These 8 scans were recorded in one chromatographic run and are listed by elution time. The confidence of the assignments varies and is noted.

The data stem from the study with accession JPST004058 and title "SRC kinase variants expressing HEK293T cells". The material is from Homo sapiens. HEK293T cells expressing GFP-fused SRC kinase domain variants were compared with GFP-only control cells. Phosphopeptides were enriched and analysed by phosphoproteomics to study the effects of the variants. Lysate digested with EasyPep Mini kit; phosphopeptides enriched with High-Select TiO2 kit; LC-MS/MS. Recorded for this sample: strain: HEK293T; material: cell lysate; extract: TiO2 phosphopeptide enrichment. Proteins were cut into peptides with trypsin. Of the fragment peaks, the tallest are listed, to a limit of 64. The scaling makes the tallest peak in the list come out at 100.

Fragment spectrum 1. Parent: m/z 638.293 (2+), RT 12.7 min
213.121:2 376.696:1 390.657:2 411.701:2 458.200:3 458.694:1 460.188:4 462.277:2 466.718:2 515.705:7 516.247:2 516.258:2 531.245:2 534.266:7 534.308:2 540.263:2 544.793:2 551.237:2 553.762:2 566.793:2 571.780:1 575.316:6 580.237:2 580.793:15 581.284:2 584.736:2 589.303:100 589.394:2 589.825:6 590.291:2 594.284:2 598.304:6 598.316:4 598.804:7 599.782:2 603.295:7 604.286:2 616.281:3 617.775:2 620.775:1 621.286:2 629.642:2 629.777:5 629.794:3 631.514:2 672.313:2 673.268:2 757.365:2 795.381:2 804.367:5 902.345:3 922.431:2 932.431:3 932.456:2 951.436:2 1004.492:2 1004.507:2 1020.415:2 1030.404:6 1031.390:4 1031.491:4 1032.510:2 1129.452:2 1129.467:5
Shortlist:
* VRYDS(ph)SNQVK (98%)
Share of listed intensity explained: 59% | Protein match: Methyl-CpG-binding domain protein 3 (MBD3, O95983)
Peak assignments:
575.316 → y5
1020.415 → y8
534.266 → b4
902.345 → b7
1030.404 → b8
515.705 → b8^2
1129.467 → b9
922.431 → y8-98
580.237 → y9-17^2
516.258 → b4-18
603.295 → b5-98
804.367 → b7-98
932.431 → b8-98
466.718 → b8-98^2
1031.491 → b9-98
516.247 → b9-98^2
589.303 → precursor-98^2
629.777 → precursor-17^2

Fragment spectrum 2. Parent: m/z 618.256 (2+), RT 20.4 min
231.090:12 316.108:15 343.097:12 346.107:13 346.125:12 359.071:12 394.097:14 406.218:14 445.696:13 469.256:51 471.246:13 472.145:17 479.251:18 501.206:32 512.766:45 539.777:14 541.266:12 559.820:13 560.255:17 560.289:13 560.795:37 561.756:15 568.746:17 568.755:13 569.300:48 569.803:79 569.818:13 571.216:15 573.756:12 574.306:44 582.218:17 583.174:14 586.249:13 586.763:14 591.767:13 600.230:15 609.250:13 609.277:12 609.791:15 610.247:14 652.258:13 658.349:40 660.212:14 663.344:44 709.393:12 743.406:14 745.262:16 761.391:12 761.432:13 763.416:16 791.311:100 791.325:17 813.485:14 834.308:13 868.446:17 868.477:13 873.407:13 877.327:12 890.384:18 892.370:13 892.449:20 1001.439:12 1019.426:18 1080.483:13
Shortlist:
* SEEVY(ph)C(cam)LQK (90%)
Share of listed intensity explained: 16% | Protein match: Coiled-coil domain-containing protein 18 (CCDC18, Q5T9S5)
Peak assignments:
791.311 → y5
890.384 → y6
445.696 → y6^2
1019.426 → y7
346.125 → b3
501.206 → y7-18^2
609.250 → precursor-18^2

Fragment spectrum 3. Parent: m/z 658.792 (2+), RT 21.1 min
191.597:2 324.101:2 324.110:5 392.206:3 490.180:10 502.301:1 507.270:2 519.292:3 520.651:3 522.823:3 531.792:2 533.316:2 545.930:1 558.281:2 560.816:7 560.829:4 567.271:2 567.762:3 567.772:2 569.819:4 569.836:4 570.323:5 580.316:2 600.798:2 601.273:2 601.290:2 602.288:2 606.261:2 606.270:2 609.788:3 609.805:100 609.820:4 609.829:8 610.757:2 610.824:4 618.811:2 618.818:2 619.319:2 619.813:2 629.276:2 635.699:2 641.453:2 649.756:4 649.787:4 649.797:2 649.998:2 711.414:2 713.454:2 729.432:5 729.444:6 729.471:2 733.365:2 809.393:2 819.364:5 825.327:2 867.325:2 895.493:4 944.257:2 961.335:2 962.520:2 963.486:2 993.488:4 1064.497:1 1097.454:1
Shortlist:
* RS(ph)PS(ph)PLGTSVR (75%)
* RS(ph)PSPLGTS(ph)VR (10%)
* something else (15%)
The doubt is over which residue is modified.
Protein match: Pleckstrin homology-like domain family B member 2 (PHLDB2, Q86SQ0)
Peak assignments for the first candidate:
519.292 → y5
729.432 → y7
993.488 → y9
324.110 → b2
711.414 → y7-18
895.493 → y9-98
490.180 → b4-98
609.805 → precursor-98^2
649.787 → precursor-18^2

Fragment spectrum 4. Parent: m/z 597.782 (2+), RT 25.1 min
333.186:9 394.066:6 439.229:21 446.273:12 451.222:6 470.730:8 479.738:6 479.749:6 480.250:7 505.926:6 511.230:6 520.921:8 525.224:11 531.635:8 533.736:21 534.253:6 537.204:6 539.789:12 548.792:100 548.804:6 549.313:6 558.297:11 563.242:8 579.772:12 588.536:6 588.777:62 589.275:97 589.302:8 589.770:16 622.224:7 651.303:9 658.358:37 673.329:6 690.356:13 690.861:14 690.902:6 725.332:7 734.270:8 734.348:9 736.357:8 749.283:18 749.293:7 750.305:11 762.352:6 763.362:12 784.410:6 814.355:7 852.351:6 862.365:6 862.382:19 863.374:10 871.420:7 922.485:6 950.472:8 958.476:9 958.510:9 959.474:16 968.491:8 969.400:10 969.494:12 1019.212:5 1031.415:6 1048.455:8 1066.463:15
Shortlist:
* KPSGS(ph)PDLWK (75%)
* KPS(ph)GSPDLWK (25%)
The doubt is over which residue is modified.
Protein match: Chromosome alignment-maintaining phosphoprotein 1 (CHAMP1, Q96JM3)
Peak assignments for the first candidate:
333.186 → y2
446.273 → y3
658.358 → y5
969.400 → y8
1066.463 → y9
533.736 → y9^2
537.204 → b5
749.283 → b7
862.365 → b8
1048.455 → b9
784.410 → y7-98
871.420 → y8-98
968.491 → y9-98
525.224 → y9-17^2
439.229 → b5-98
651.303 → b7-98
950.472 → b9-98
1031.415 → b9-17
548.792 → precursor-98^2
588.777 → precursor-18^2
589.275 → precursor-17^2

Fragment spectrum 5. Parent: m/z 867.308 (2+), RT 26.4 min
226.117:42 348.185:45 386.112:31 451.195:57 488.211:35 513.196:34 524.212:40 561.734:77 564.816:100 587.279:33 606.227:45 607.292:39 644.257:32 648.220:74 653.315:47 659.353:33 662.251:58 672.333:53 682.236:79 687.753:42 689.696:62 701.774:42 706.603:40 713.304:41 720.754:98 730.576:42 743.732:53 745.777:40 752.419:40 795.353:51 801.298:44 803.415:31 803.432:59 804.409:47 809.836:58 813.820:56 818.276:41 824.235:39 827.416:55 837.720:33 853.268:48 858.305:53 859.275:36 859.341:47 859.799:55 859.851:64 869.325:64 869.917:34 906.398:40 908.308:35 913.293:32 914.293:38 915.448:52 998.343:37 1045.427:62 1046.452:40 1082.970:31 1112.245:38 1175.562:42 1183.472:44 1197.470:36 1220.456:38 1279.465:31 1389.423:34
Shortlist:
* FFC(cam)S(ph)SDSTDC(cam)VSNK (30%)
* FFC(cam)SSDS(ph)TDC(cam)VSNK (30%)
* FFC(cam)SS(ph)DSTDC(cam)VSNK (20%)
* FFC(cam)SSDST(ph)DC(cam)VSNK (5%)
The doubt is over which residue is modified.
Protein match: Exonuclease 1 (EXO1, Q9UQ84)
Peak assignments for the first candidate:
348.185 → y3
607.292 → y5
1279.465 → y11
824.235 → b6
858.305 → precursor-18^2

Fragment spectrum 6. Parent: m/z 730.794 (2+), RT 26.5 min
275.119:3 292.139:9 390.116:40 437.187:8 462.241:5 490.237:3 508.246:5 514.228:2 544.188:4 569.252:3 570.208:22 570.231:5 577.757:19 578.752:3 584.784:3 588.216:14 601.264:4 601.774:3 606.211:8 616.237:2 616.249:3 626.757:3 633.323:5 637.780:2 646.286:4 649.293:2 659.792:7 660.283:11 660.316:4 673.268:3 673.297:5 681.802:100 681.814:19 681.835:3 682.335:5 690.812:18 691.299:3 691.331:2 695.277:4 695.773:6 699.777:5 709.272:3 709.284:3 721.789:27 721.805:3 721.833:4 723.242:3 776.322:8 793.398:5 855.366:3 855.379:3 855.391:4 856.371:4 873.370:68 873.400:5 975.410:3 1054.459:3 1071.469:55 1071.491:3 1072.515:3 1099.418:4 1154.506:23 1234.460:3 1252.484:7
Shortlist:
* ENC(cam)SPKEEPY(ph)K (40%)
* ENC(cam)S(ph)PKEEPYK (5%)
* something else (55%)
The doubt is over which residue is modified.
Peak assignments for the first candidate:
616.237 → y4
873.370 → y6
437.187 → y6^2
588.216 → b5
855.366 → y6-18
570.208 → b5-18
681.802 → precursor-98^2
721.789 → precursor-18^2
856.371 → y6-18 isotope

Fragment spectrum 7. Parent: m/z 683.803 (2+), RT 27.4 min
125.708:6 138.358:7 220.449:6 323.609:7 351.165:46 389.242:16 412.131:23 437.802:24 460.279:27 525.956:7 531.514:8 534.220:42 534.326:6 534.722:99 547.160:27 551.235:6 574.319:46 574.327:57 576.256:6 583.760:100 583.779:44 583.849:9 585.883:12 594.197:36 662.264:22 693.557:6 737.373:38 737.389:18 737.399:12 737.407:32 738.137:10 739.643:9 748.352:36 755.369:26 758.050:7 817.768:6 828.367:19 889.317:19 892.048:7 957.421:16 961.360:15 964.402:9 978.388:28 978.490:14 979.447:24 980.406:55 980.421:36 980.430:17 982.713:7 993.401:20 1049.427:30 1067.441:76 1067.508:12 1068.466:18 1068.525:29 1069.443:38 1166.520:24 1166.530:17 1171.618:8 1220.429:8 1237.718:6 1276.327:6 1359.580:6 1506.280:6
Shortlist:
* EAVSY(ph)YNALEK (98%)
Share of listed intensity explained: 31% | Protein match: Protein Spindly (SPDL1, Q96EA4)
Peak assignments:
389.242 → y3
460.279 → y4
574.319 → y5
737.389 → y6
980.406 → y7
1067.441 → y8
534.220 → y8^2
1166.520 → y9
583.760 → y9^2
1049.427 → y8-18
889.317 → b7-18

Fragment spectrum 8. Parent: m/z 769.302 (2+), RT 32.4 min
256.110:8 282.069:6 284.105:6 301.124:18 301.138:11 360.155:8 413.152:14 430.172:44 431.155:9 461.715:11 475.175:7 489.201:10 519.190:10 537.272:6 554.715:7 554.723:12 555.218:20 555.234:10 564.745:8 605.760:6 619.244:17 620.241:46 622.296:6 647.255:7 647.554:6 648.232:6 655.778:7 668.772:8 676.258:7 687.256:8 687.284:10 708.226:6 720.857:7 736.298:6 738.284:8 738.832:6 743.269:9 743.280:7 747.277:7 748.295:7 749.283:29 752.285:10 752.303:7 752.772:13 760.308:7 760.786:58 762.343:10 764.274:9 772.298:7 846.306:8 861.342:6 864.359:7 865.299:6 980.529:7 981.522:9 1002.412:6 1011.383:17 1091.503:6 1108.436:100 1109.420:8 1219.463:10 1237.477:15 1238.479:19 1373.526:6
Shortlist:
* WNEPFDETY(ph)TR (99%)
Share of listed intensity explained: 57% | Protein match: Serpin B9 (SERPINB9, P50453)
Peak assignments:
519.190 → y3
620.241 → y4
749.283 → y5
1011.383 → y7
1108.436 → y8
554.723 → y8^2
1237.477 → y9
619.244 → y9^2
676.258 → y10^2
301.124 → b2
430.172 → b3
846.306 → y6-18
1219.463 → y9-18
284.105 → b2-17
413.152 → b3-17
772.298 → b6-17
760.308 → precursor-18^2
760.786 → precursor-17^2
360.155 → int(PFD)
489.201 → int(EPFD)
1238.479 → y9 isotope